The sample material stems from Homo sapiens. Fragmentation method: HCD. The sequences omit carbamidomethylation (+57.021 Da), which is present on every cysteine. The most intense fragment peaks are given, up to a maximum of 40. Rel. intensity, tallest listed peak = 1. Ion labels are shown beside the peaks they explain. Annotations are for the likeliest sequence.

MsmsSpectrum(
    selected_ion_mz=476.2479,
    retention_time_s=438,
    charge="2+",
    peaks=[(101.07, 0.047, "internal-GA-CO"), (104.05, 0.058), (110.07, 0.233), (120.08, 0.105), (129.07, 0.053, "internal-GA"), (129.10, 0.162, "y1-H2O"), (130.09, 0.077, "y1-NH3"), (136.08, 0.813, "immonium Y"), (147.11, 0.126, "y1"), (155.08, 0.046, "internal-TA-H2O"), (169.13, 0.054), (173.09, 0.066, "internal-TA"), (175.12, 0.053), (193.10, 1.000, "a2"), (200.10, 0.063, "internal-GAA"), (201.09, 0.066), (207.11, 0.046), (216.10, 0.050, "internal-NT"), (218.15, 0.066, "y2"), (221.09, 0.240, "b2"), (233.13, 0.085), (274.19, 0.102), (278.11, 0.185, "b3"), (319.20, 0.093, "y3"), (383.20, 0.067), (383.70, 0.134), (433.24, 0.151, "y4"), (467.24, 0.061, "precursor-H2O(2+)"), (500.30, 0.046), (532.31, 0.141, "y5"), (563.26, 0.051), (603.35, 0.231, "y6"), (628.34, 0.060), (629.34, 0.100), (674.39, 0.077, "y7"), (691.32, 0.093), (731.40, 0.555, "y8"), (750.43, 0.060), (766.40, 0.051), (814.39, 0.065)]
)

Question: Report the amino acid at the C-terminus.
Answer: Residue: lysine (K).

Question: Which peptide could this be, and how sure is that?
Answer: {"GYGAAVNTAK": "very high, 99%"}

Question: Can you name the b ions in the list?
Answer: b2 and b3.

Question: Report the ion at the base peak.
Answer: m/z 193.10 corresponds to a2, i.e. the first 2 residues (GY), charge 1+, minus CO.

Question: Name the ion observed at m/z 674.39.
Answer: The peak at m/z 674.39 belongs to y7, i.e. the last 7 residues (AAVNTAK), charge 1+.

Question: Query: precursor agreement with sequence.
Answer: The theoretical m/z is 476.2483, which gives an error of -0.9 ppm.